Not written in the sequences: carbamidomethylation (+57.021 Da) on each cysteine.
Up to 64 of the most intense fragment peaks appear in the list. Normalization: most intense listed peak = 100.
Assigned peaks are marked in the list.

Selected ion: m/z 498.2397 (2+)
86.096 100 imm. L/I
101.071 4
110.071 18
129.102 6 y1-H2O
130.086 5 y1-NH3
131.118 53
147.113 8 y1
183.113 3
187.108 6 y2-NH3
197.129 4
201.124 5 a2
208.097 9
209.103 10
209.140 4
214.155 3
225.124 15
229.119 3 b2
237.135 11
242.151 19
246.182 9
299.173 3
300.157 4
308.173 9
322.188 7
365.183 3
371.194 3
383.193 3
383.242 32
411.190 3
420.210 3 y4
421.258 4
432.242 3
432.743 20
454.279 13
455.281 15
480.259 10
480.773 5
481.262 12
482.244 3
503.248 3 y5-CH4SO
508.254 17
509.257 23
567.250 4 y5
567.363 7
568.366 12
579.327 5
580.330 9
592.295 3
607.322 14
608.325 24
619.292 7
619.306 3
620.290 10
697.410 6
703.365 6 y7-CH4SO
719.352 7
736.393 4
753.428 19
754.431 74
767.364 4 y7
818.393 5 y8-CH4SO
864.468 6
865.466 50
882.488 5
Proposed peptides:
#1 LDSLM[Oxidation]SEGK, 99%
PTMs: oxidation on M5; Calculated mass: 994.4641 Da; Share of listed intensity explained: 20%; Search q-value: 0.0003; Protein match: Dedicator of cytokinesis protein 4 (DOCK4, Q8N1I0); Neutral mass: 994.465 Da

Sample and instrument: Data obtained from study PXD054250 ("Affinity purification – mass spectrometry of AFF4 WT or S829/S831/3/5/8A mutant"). Derived from Homo sapiens. Peptides were produced with trypsin as the protease. Spectra were acquired on Orbitrap Fusion Lumos. Fragment peaks have been charge-reduced to 1+ wherever their charge could be determined.